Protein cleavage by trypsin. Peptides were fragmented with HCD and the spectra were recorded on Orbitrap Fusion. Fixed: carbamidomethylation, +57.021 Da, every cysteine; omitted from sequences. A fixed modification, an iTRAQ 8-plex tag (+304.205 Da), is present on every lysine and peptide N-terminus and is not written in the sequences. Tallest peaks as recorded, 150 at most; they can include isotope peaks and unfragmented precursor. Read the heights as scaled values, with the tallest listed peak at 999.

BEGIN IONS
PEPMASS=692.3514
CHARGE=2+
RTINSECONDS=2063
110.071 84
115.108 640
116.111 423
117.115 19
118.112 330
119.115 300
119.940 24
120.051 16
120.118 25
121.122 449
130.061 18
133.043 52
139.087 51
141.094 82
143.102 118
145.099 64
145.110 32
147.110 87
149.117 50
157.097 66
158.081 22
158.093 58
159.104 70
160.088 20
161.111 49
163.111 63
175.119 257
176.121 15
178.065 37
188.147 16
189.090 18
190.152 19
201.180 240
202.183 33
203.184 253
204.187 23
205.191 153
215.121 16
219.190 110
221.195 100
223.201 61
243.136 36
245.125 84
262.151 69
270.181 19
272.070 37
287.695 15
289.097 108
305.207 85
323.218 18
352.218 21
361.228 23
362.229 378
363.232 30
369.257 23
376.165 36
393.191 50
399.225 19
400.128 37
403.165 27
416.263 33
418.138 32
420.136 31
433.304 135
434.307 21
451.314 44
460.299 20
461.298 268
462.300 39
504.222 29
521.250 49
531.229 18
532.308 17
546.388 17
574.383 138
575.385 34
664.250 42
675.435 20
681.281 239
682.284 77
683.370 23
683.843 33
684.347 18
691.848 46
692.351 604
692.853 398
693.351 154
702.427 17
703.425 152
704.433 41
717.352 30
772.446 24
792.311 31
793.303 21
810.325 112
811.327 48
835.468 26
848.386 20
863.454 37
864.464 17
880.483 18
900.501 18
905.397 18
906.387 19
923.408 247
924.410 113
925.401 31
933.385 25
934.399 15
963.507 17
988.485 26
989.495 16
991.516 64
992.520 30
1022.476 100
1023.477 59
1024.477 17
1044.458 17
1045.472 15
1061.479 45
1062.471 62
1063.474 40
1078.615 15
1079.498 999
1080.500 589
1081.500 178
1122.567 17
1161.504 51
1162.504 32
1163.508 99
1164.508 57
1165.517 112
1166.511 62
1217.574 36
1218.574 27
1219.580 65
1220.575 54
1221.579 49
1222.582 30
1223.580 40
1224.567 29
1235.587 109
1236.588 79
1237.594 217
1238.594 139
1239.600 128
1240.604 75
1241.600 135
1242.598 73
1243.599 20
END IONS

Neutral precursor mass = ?
In daltons, 1382.688, from (m/z − 1.00728) × 2.

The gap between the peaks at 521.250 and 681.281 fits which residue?
Subtraction gives 160.031, which matches the residue mass of cysteine (C) with carbamidomethylation (160.031).

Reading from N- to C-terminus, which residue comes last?
Arginine, written R.

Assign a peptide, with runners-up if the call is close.
GVLECQMSR, probability 0.99

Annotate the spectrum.
y1 175.119, y2 262.151, y3 393.191, y4 521.250, y5 681.281, y6 810.325, y7 923.408, y8 1022.476, b1 362.229, b2 461.298, b3 574.383, b4 703.425, b5 863.454, b6 991.516, b7 1122.567, y1-NH3 158.093, y2-NH3 245.125, y3-NH3 376.165, y4-NH3 504.222, y5-NH3 664.250, y6-H2O 792.311, y6-NH3 793.303, y7-H2O 905.397, y7-NH3 906.387, a2 433.304, a3 546.388, a4 675.435, a5 835.468, prec-NH3^2 683.843, prec^2 692.351, ECQ-H2O internal 400.128, LEC internal 403.165, ECQ internal 418.138, CQM internal 420.136, immonium C(cam) 133.043, tag reporter 115.108, tag reporter 116.111, tag reporter 117.115, tag reporter 118.112, tag reporter 119.115, tag reporter 120.118, tag reporter 121.122, y1 iso1 176.121, b1 iso1 363.232, a2 iso1 434.307, b2 iso1 462.300, b3 iso1 575.385, y5 iso1 682.284, prec-NH3^2 iso1 684.347, prec^2 iso1 692.853, prec^2 iso2 693.351, b4 iso1 704.433, y6 iso1 811.327, b5 iso1 864.464, y7 iso1 924.410, b6 iso1 992.520, y8 iso1 1023.477, y8 iso2 1024.477

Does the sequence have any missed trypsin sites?
Zero missed sites.

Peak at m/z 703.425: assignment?
That's b4 at m/z 703.425, in other words the first 4 residues (GVLE), charge 1+.